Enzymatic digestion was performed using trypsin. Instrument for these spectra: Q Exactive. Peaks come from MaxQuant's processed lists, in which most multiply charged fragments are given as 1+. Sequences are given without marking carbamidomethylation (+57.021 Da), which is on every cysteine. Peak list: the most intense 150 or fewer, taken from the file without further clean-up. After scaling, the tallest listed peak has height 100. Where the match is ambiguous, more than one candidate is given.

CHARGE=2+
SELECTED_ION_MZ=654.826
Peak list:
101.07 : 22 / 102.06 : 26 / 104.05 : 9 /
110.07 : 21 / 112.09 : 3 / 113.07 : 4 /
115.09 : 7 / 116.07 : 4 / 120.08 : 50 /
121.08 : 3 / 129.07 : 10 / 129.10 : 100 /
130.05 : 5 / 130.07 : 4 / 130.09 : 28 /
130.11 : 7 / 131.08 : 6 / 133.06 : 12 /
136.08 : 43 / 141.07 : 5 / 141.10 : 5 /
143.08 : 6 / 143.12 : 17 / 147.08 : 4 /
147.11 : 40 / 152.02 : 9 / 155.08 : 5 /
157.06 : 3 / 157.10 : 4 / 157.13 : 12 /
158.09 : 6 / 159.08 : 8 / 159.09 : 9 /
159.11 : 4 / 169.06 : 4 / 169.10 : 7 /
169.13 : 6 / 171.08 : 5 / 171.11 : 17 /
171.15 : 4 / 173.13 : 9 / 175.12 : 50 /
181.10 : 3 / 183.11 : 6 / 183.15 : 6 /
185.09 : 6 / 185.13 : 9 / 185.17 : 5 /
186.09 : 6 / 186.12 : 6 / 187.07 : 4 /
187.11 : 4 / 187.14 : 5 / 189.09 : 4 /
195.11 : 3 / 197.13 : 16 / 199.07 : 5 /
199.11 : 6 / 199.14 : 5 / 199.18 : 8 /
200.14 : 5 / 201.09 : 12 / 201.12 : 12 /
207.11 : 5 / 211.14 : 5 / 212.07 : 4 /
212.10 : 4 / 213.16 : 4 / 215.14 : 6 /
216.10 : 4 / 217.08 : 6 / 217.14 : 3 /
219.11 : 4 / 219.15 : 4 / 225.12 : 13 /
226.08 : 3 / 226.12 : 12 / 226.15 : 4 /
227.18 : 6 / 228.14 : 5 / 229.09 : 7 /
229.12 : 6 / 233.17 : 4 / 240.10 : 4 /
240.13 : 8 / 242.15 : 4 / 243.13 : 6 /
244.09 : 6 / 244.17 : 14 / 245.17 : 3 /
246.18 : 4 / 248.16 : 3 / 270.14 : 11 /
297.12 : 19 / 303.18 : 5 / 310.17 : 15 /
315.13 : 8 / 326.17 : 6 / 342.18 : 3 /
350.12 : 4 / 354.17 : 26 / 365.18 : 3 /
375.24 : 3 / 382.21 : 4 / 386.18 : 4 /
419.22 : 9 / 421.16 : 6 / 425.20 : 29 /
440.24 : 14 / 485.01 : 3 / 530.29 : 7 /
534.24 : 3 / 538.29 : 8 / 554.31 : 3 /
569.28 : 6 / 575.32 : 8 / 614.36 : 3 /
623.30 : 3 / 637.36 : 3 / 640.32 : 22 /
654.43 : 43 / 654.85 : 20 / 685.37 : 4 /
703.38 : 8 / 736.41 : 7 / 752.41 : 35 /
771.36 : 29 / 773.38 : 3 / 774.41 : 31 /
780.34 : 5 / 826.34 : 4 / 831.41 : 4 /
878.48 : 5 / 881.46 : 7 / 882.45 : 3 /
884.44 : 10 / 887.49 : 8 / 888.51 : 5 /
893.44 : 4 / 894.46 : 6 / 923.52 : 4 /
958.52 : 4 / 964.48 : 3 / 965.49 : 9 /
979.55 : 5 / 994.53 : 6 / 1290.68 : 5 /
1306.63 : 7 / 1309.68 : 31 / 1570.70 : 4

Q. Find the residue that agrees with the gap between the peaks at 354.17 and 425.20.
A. Observed 71.03, residue mass 71.04, matched to alanine (A).

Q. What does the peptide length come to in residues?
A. Peptide length = 11 residues.

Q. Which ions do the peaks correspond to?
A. y1 (175.12); y2 (303.18); y3 (440.24); y4 (569.28); y5 (640.32); y6 (771.36); y6 2+ (386.18); y7 (884.44); b2 (225.12); b3 (354.17); b4 (425.20); y1-NH3 (158.09); b2-H2O (207.11); a2 (197.13); a3 (326.17); imm(Q) (101.07); imm(E) (102.06); imm(M) (104.05); imm(H) (110.07); imm(R-NH3) (112.09)

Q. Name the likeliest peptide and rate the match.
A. [-17.0265]-QLEALMAEHQR
Estimated confidence: 90%
Also possible: none

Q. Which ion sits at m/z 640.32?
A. The peak at m/z 640.32 is the ion y5, which here means the last 5 residues (AEHQR), charge 1+.

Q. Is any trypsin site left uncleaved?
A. No.